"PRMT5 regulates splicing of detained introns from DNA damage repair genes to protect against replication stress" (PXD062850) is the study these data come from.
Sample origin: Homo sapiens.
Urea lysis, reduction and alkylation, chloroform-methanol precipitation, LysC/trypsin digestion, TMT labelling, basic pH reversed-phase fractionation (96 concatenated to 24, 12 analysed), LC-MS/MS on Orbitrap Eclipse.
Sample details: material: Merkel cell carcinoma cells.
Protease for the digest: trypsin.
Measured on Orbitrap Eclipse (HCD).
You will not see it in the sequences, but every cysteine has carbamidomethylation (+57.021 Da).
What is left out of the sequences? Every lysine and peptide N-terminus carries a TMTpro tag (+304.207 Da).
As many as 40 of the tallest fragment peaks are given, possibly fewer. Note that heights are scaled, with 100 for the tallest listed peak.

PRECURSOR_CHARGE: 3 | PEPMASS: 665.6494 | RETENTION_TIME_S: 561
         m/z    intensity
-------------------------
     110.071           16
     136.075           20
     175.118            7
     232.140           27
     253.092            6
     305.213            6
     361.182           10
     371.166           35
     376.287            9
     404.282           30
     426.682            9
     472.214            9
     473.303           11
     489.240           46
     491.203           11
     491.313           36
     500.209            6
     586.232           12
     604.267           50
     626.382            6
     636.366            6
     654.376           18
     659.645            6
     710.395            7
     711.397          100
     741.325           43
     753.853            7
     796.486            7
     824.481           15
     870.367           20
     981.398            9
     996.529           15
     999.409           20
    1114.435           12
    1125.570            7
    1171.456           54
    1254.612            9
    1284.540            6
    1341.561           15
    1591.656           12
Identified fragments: 175.118 y1 +R, 232.140 y2 +G, 361.182 y3 +E, 489.240 y4 +Q, 604.267 y5 +D, 741.325 y6 +H, 371.166 y6²⁺, 870.367 y7 +E, 999.409 y8 +E, 500.209 y8²⁺, 1114.435 y9 +D, 1171.456 y10 +G, 586.232 y10²⁺, 1284.540 y11 +I, 1341.561 y12 +G, 1591.656 y14 +SY, 404.282 b1 +V, 491.313 b2 +S, 654.376 b3 +Y, 711.397 b4 +G, 824.481 b5 +I, 996.529 b7 +GD, 1125.570 b8 +E, 1254.612 b9 +E, 753.853 b11²⁺ +HD, 472.214 y4-NH3, 426.682 y7-H2O²⁺, 981.398 y8-H2O, 491.203 y8-H2O²⁺, 473.303 b2-H2O, 636.366 b3-H2O, 376.287 a1, 626.382 a3, 796.486 a5, 659.645 precursor-H2O³⁺, 253.092 int(HD), 110.071 immonium H, 136.075 immonium Y, 305.213 whole tag
Peptide: VSYGIGDEEHDQEGR (prob. 99%)
Calculated mass: 1993.9302 Da
Precursor error: -1.9 ppm
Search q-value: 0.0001
Protein's organism: Homo sapiens